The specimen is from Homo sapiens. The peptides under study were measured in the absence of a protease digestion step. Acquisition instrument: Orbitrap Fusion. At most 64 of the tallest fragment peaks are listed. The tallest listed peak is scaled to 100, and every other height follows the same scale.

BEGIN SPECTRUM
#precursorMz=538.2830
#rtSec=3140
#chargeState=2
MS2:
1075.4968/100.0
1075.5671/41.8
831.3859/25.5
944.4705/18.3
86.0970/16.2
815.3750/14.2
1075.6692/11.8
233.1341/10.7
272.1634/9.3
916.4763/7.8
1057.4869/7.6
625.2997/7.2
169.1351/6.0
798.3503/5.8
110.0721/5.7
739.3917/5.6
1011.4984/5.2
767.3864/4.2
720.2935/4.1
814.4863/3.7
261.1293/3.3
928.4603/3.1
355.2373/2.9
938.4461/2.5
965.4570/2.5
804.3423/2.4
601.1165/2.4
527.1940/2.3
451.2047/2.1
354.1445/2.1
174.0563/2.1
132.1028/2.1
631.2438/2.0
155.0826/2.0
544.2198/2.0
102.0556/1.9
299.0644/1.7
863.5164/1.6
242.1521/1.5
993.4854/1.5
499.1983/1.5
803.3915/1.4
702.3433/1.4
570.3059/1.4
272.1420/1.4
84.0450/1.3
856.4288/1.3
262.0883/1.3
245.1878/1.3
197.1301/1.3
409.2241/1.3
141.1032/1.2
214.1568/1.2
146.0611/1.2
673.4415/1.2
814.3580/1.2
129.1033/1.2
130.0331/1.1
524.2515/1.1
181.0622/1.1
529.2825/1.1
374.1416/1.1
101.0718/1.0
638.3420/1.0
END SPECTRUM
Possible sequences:
* NM[Oxidation]GRINEIL (confidence 0.95)
Monoisotopic mass: 1074.5492 Da
Mass error: +2.1 ppm
Matched intensity: 34%
Cleavages seen: 4 of 8
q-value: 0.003
From protein: Heterogeneous nuclear ribonucleoprotein M (HNRNPM, P52272)
Species: Homo sapiens
Order not shown by the fragments: N1-M2, G3-N6
Fragment annotation: 132.10: y1+, 245.19: y2+, 814.49: y7+, 262.09: b2+, 702.34: b6+, 831.39: b7+, 944.47: b8+, 638.34: b6-CH4SO+, 767.39: b7-CH4SO+, 814.36: b7-NH3+, 803.39: a7+, 916.48: a8+, 529.28: p-H2O++, 1075.57: p+, 84.05: imm E-H2O, 86.10: imm L/I, 102.06: imm E